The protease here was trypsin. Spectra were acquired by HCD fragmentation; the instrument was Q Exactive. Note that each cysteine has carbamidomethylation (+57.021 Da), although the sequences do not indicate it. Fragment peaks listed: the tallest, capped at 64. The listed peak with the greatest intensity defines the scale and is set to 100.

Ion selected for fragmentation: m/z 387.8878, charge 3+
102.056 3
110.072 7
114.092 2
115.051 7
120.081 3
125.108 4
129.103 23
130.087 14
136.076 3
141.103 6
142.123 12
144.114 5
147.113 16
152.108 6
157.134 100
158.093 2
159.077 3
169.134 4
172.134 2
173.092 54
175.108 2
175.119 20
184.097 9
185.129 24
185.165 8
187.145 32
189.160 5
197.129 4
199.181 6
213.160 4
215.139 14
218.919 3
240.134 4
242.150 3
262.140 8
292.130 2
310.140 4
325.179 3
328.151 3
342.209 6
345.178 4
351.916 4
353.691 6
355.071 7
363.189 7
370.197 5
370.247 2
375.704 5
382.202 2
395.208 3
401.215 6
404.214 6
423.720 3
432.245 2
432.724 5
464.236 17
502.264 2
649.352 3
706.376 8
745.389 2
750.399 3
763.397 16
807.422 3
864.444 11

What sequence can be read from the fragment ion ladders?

Neutral mass 1160.642 Da (precursor m/z 387.8878, 3+).

The y ions, taken from the C-terminus, build up from water plus a proton (19.018):
y1 147.113: +128.095 = K
y2 262.140: +115.027 = D
y3 363.189: +101.049 = T
y4 464.236: +101.047 = T
y? 706.376: +242.140 = a gap that could be E + L/I, or K + N
y? 763.397: +57.021 = G
y? 864.444: +101.047 = T
Last y ion to MH+: 297.20 = residues left unassigned

What the steps support is [297.20]TG[242.140]TTDK; they leave the rest open.

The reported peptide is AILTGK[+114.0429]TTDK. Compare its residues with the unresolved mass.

297.20 Da is AIL, whose residues add up to 297.205.
242.140 Da is K[+114.0429], whose residues add up to 242.138.
The whole peptide comes to 1160.640 Da, against 1160.642 measured.

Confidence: 99%
Peak assignments:
y(1)-H2O: 129.103
y(1)-NH3: 130.087
y(1): 147.113
a(2): 157.134
TG internal: 159.077
y(3)-H2O++: 173.092
b(2): 185.129
LT-CO internal: 187.145
LT-H2O internal: 197.129
LT internal: 215.139
y(2): 262.140
y(3)-H2O: 345.178
y(5)++: 353.691
y(3): 363.189
y(6)++: 382.202
TGK[+114.0429] internal: 401.215
y(7)-H2O++: 423.720
y(7)++: 432.724
y(4): 464.236
TGK[+114.0429]T internal: 502.264
y(5): 706.376
y(6)-H2O: 745.389
y(6): 763.397
y(7): 864.444